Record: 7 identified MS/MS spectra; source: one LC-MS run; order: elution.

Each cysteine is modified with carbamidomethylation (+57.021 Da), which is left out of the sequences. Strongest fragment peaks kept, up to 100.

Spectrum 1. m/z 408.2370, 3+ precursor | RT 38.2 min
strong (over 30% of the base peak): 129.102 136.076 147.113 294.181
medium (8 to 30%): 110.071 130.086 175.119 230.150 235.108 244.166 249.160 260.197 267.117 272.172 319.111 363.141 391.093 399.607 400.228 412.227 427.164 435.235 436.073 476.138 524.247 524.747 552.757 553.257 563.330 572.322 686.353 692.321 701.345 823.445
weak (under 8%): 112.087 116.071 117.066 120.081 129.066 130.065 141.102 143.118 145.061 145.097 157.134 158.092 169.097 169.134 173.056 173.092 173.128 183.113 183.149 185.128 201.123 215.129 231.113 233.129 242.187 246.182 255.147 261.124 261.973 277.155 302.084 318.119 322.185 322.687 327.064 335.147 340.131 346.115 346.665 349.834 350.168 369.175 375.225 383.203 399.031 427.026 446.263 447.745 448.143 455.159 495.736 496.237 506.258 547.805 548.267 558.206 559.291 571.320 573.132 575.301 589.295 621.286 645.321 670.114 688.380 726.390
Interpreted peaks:
* 112.087 = imm(R-17)
* 136.076 = imm(Y)
* 158.092 = y1-17
* 175.119 = y1
* 249.160 = b5^2
* 255.147 = y2-17
* 272.172 = y2
* 412.227 = y6^2
* 435.235 = y3
* 447.745 = y7^2
* 547.805 = y9^2
* 563.330 = y4
* 726.390 = y5
* 823.445 = y6
Suggested sequence: KVTAPYKYPR
Confidence: confident
Precursor error: +1.8 ppm
Backbone bonds with an ion: 8 of 9

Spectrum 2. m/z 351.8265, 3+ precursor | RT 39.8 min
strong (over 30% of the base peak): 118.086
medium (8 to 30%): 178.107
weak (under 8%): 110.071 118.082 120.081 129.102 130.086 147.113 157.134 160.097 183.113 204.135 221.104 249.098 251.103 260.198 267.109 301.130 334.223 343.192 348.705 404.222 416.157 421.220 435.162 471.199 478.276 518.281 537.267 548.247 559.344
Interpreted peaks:
* 110.071 = imm(H)
* 120.081 = imm(F)
* 129.102 = y1-18
* 130.086 = y1-17
* 147.113 = y1
* 204.135 = y2
* 537.267 = y5
Suggested sequence: TDYHFADGK
Confidence: fairly confident
Precursor error: +1.3 ppm
Backbone bonds with an ion: 3 of 8

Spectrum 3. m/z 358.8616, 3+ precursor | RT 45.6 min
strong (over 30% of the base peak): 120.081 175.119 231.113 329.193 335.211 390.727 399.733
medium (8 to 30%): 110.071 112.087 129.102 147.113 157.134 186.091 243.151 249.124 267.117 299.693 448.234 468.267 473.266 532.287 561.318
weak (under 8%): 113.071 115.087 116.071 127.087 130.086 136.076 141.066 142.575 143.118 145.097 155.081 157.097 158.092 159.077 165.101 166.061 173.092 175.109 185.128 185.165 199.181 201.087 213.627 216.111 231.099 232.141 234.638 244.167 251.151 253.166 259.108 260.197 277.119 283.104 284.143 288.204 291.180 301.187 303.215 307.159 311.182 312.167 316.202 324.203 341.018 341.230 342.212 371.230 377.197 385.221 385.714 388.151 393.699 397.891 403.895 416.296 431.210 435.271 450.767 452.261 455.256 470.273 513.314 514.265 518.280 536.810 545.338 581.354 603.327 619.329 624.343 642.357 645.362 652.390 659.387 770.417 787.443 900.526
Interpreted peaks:
* 112.087 = imm(R-17)
* 120.081 = imm(F)
* 127.087 = PG-28 internal
* 155.081 = PG internal
* 157.134 = AL-28 internal
* 158.092 = y1-17
* 165.101 = y3^2
* 173.092 = EA-28 internal
* 175.119 = y1
* 185.128 = AL internal
* 201.087 = EA internal
* 232.141 = y2
* 234.638 = y4-17^2
* 243.151 = y4^2
* 249.124 = a2
* 259.108 = b2-18
* 277.119 = b2
* 291.180 = y5-17^2
* 299.693 = y5^2
* 311.182 = y3-18
* 312.167 = y3-17
* 329.193 = y3
* 335.211 = y6^2
* 341.230 = ALR internal
* 388.151 = b3-18
* 390.727 = y7-18^2
* 399.733 = y7^2
* 468.267 = y4-17
* 470.273 = EALR internal
* 473.266 = y8^2
* 581.354 = y5-17
* 652.390 = y6-17
Suggested sequence: EFEALRPGR
Confidence: confident
Precursor error: +1.1 ppm
Backbone bonds with an ion: 8 of 8

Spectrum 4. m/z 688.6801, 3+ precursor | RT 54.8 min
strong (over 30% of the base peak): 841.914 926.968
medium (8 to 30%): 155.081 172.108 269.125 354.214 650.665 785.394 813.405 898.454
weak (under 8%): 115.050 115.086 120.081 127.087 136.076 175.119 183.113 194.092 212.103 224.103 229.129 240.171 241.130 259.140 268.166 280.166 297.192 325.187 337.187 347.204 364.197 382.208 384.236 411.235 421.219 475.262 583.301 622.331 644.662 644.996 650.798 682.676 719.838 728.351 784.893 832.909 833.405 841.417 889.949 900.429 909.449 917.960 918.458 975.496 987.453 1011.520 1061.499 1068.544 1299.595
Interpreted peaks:
* 115.050 = b2
* 120.081 = imm(F)
* 127.087 = GP-28 internal
* 136.076 = imm(Y)
* 155.081 = GP internal
* 175.119 = y1
* 194.092 = b3-18
* 212.103 = b3
* 229.129 = y4-18^2
* 241.130 = a4
* 259.140 = y2-17
* 268.166 = PGL internal
* 269.125 = b4
* 325.187 = GPGL internal
* 347.204 = y3
* 354.214 = a5
* 364.197 = b5-18
* 382.208 = b5
* 384.236 = GGIR internal
* 421.219 = b6-18
* 475.262 = y4
* 622.331 = y5
* 650.665 = y18^3
* 682.676 = p-18^3
* 719.838 = y12-17^2
* 728.351 = y12^2
* 784.893 = y13^2
* 785.394 = y6
* 813.405 = y14^2
* 832.909 = y15-18^2
* 833.405 = y15-17^2
* 841.914 = y15^2
* 889.949 = y16-17^2
* 898.454 = y16^2
* 900.429 = y7
* 917.960 = y17-18^2
* 918.458 = y17-17^2
* 926.968 = y17^2
* 975.496 = y18^2
* 987.453 = y8
* 1299.595 = y11
Suggested sequence: GGPGLGGIRPSQSDYFQATR
Confidence: confident
Precursor error: +0.0 ppm
Backbone bonds with an ion: 15 of 19

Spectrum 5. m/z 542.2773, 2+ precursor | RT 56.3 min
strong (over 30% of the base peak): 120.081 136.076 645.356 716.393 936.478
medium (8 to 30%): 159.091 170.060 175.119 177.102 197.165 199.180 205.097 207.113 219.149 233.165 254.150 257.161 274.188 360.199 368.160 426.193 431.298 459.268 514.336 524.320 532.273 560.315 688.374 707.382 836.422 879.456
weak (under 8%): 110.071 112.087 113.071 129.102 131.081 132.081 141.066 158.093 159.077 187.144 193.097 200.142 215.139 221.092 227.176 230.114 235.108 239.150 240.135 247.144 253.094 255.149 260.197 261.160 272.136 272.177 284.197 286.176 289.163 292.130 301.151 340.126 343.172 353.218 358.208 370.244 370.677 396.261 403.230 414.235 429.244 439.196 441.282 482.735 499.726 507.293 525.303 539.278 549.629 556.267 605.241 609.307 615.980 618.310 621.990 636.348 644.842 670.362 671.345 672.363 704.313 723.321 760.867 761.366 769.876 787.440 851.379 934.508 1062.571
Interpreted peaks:
* 112.087 = imm(R-17)
* 120.081 = imm(F)
* 136.076 = imm(Y)
* 158.093 = y1-17
* 175.119 = y1
* 177.102 = a2
* 193.097 = GY-28 internal
* 205.097 = b2
* 207.113 = YA-28 internal
* 221.092 = GY internal
* 235.108 = YA internal
* 257.161 = y2-17
* 274.188 = y2
* 292.130 = GYA internal
* 368.160 = b3
* 403.230 = y3
* 439.196 = b4
* 532.273 = y4
* 645.356 = y5
* 716.393 = y6
* 879.456 = y7
* 936.478 = y8
Suggested sequence: FGYALEEVR
Confidence: confident
Precursor error: +0.4 ppm
Backbone bonds with an ion: 8 of 8
Apparently also in the isolation window: GTILFVSHDHQFVQTVANR [z=4] - b2 159.077, y2 289.163, y3 360.199, y4 459.268, y5 560.315, y6 688.374, y7 787.440, y8 934.508, y9 1062.571

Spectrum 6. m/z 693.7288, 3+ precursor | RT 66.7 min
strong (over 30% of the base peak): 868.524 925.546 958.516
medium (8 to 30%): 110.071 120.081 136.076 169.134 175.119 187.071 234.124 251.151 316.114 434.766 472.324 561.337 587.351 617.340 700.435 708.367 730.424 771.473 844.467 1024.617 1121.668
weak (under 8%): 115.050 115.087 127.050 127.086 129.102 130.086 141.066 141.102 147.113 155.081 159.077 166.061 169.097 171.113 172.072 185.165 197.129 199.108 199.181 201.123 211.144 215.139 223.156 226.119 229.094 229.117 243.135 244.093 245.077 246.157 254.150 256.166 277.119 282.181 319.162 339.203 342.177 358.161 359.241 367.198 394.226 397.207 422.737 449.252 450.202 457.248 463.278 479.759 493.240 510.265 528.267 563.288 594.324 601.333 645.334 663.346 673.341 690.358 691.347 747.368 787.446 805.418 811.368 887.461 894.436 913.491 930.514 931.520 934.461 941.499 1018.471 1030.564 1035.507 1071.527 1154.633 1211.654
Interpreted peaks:
* 110.071 = imm(H)
* 115.050 = GG internal
* 127.086 = GP-28 internal
* 141.102 = PA-28 internal
* 155.081 = GP internal
* 169.097 = PA internal
* 169.134 = PV-28 internal
* 171.113 = LG internal
* 172.072 = GN internal
* 175.119 = y1
* 197.129 = PV internal
* 199.108 = PT internal
* 201.123 = LD-28 internal
* 223.156 = a2
* 226.119 = GPA internal
* 229.094 = GGN internal
* 229.117 = LD internal
* 246.157 = y2
* 251.151 = b2
* 254.150 = PVG internal
* 282.181 = PAL internal
* 339.203 = PALG internal
* 342.177 = LGGN internal
* 359.241 = y3
* 367.198 = PTPA internal
* 394.226 = b8^2
* 397.207 = PALD internal
* 422.737 = b9^2
* 434.766 = y8^2
* 449.252 = b4
* 463.278 = y9^2
* 472.324 = y4
* 479.759 = b10^2
* 510.265 = PALGGN internal
* 561.337 = y11^2
* 587.351 = y5
* 617.340 = b6
* 700.435 = y6
* 730.424 = b7
* 771.473 = y7
* 787.446 = b8
* 844.467 = b9
* 868.524 = y8
* 925.546 = y9
* 930.514 = a10
* 931.520 = a10 iso1
* 958.516 = b10
* 1024.617 = y10
* 1121.668 = y11
* 1154.633 = b12
* 1211.654 = b13
Suggested sequence: LHPTPALGGNPVGPALDIIAR
Confidence: confident
Precursor error: +0.4 ppm
Backbone bonds with an ion: 17 of 20

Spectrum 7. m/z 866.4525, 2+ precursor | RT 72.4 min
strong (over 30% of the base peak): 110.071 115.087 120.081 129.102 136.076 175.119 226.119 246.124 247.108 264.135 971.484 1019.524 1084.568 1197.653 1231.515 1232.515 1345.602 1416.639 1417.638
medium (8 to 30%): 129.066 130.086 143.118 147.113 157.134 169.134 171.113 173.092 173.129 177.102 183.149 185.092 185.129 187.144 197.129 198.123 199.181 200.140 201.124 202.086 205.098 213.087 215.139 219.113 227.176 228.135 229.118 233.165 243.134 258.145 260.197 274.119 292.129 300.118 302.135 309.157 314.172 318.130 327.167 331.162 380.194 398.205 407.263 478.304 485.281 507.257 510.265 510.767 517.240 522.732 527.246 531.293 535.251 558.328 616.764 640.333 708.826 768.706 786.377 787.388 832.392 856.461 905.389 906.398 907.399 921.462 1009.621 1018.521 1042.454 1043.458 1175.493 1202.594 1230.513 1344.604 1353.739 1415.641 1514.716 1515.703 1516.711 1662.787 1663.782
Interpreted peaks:
* 120.081 = imm(F)
* 129.102 = y1-18
* 130.086 = y1-17
* 136.076 = imm(Y)
* 147.113 = y1
* 177.102 = a2
* 205.098 = b2
* 260.197 = y2
* 264.135 = a3
* 274.119 = b3-18
* 292.129 = b3
* 331.162 = SSGV internal
* 407.263 = y3
* 478.304 = y4
* 507.257 = a6
* 517.240 = b6-18
* 535.251 = b6
* 856.461 = y7
* 971.484 = y8
* 1084.568 = y9
* 1197.653 = y10
* 1353.739 = y12
Suggested sequence: GFSSGVILDSYQAFLK
Confidence: confident
Precursor error: +1.4 ppm
Backbone bonds with an ion: 11 of 15

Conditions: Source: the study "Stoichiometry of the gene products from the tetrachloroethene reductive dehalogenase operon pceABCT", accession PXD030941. Sample from Dehalobacter restrictus. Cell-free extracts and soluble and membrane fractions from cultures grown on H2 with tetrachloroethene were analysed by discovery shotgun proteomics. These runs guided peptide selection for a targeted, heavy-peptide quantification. Protein cleavage by trypsin. The mass spectrometer used was Orbitrap Exploris 480, with HCD as the fragmentation method.